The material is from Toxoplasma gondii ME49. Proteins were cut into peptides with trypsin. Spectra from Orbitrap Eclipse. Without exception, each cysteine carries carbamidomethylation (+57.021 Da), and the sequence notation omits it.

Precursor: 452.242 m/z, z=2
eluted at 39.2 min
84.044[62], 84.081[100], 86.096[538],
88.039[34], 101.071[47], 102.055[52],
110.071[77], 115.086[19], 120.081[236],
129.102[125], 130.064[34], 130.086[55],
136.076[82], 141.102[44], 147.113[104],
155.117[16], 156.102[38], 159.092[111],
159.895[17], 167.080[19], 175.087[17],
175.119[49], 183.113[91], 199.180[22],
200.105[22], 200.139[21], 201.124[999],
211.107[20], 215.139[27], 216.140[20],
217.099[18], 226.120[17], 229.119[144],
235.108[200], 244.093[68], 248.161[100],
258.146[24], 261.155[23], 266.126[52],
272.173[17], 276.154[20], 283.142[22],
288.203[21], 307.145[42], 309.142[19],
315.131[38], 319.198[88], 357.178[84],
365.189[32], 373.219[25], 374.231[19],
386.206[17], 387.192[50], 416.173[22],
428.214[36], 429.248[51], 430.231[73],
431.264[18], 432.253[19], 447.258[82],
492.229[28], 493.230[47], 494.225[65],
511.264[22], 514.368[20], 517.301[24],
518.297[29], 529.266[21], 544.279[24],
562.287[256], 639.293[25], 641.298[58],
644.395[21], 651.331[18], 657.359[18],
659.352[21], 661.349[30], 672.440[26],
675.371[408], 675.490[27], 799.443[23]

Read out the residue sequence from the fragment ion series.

Given a precursor m/z of 452.242 and a charge of 2+, the neutral mass equals 902.469 Da.

y ladder (C-terminus first), start = water + proton (19.018):
y1 147.113: +128.095 = K
y2 248.161: +101.048 = T
y3 319.198: +71.037 = A
y4 447.258: +128.060 = Q
y5 562.287: +115.029 = D
y6 675.371: +113.084 = L/I
From the last y ion up to MH+: 228.11 = a gap that may be D + L/I, or E + V, or M + P, or N + N (this step gives no order)

Combined: {228.11}LDQATK. These steps give only the mass of each gap. L = Leu or Ile.

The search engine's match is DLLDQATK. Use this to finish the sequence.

The gap of 228.11 is DL, calculated 228.111.
Calculated mass 902.471 Da; observed 902.469 Da.

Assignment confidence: confident, 99%
Peak annotations:
147.113 → y1
248.161 → y2
319.198 → y3
447.258 → y4
562.287 → y5
675.371 → y6
229.119 → b2
129.102 → y1-H2O
130.086 → y1-NH3
429.248 → y4-H2O
430.231 → y4-NH3
657.359 → y6-H2O
211.107 → b2-H2O
88.039 → a1
201.124 → a2
200.105 → internal-QA
244.093 → internal-DQ
315.131 → internal-DQA
357.178 → internal-LDQ
428.214 → internal-LDQA
84.044 → imm. Q-NH3
84.081 → imm. K-NH3
86.096 → imm. L/I
101.071 → imm. Q